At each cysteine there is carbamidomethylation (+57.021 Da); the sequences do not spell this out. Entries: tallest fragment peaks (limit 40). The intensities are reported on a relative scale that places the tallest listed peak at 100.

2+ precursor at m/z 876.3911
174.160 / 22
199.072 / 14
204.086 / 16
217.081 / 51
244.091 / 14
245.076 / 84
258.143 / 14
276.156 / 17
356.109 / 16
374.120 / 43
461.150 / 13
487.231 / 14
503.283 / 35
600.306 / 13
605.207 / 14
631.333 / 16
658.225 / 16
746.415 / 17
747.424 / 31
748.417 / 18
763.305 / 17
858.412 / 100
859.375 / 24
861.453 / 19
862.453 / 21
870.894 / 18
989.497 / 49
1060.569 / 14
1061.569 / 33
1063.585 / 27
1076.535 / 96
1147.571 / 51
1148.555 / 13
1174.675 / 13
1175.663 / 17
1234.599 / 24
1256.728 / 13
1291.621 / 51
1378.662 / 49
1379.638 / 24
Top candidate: DEESGSASNPFQNLEK (prob. 0.99)
Precursor mass error: +1.7 ppm
Intensity explained: 57%
Bond coverage: 10 of 15
Protein: Coatomer subunit gamma (A0A8C2MVK5)
Position in protein: 9-24
Precursor neutral mass: 1750.768 Da
Explained peaks: a2 217.081 | b2 245.076 | y2-H2O 258.143 | y2 276.156 | b3-H2O 356.109 | b3 374.120 | b4 461.150 | int(NPFQ) 487.231 | y4 503.283 | b6 605.207 | y5 631.333 | b7-H2O 658.225 | y8 989.497 | y9 1076.535 | y10 1147.571 | y11 1234.599 | y12 1291.621 | y13 1378.662

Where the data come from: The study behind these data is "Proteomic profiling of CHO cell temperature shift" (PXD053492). Sample organism: Cricetulus griseus. Sample details: strain: CHO-K1 (monoclonal antibody producing); material: cells; medium: SFM-II; treatment: 37 °C (no shift). Cleavage enzyme: trypsin. The fragmentation method was HCD, and the measurements were made on Orbitrap Eclipse.